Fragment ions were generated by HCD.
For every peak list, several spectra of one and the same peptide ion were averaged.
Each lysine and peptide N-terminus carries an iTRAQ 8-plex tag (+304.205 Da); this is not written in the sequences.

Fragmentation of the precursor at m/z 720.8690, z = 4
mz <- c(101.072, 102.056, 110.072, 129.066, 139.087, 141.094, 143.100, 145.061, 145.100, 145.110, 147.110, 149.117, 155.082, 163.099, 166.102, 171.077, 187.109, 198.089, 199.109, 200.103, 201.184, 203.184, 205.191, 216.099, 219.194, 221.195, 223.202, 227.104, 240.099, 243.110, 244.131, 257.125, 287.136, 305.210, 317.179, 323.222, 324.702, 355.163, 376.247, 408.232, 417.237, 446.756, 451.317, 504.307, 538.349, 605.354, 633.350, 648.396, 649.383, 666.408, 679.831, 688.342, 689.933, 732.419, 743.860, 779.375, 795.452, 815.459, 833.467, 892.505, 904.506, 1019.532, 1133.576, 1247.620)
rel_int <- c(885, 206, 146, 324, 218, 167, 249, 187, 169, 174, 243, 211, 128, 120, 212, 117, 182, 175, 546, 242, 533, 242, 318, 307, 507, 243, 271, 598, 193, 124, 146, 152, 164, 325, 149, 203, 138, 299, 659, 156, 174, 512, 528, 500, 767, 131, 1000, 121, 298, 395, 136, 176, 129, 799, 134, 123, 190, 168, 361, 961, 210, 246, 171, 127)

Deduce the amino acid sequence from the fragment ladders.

For the precursor at m/z 720.8690 in charge state 4+, the neutral mass is 2879.447 Da.

Beginning at water plus a proton (19.018), read the y ions from the C-terminus:
y1 451.317: +432.299 = K(+304.21)
y2 538.349: +87.032 = S
y3 666.408: +128.059 = Q
y4 795.452: +129.044 = E
y5 892.505: +97.053 = P
How far from the last y ion to MH+? 1987.95 = an unassigned stretch

b series, read from the N-terminus, beginning at a proton (1.007):
b1 376.247: +375.240 = A with the terminal +304.21
b2 504.307: +128.060 = Q
b3 633.350: +129.043 = E
b4 732.419: +99.069 = V
b5 833.467: +101.048 = T
b6 904.506: +71.039 = A
b7 1019.532: +115.026 = D
b8 1133.576: +114.044 = N
b9 1247.620: +114.044 = N

From b 1247.620, y 892.505 and the neutral mass: 741.34 = an unassigned stretch

Result: AQEVTADNN[gap 741.34]PEQSK, incomplete where a mass is shown.

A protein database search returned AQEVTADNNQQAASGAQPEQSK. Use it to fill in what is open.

QQAASGAQ weighs 741.341, for the gap of 741.34.
The peptide's calculated mass is 2879.447 Da.

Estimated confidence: very high, 99%
Fragment assignments:
| m/z | ion |
|---|---|
| 633.350 | b3 |
| 892.505 | y5 |
| 101.072 | Q immonium |
| 732.419 | b4 |
| 538.349 | y2 |
| 376.247 | b1 |
| 227.104 | internal-PE |
| 199.109 | internal-PE-CO |
| 451.317 | y1 |
| 446.756 | y5^2 |
| 504.307 | b2 |
| 666.408 | y3 |
| 833.467 | b5 |
| 305.210 | cleaved tag |
| 129.066 | internal-GA |
| 216.099 | internal-QS |
| 355.163 | internal-QPE |
| 649.383 | y3-NH3 |
| 1019.532 | b7 |
| 200.103 | internal-QA |
| 904.506 | b6 |
| 102.056 | E immonium |
| 795.452 | y4 |
| 145.061 | internal-SG |
| 198.089 | internal-QS-H2O |
| 1133.576 | b8 |
| 815.459 | b5-H2O |
| 287.136 | internal-AASG |
| 257.125 | internal-QQ |
| 324.702 | y3-H2O^2 |
| 605.354 | a3 |
| 1247.620 | b9 |
| 243.110 | internal-NQ |
| 648.396 | y3-H2O |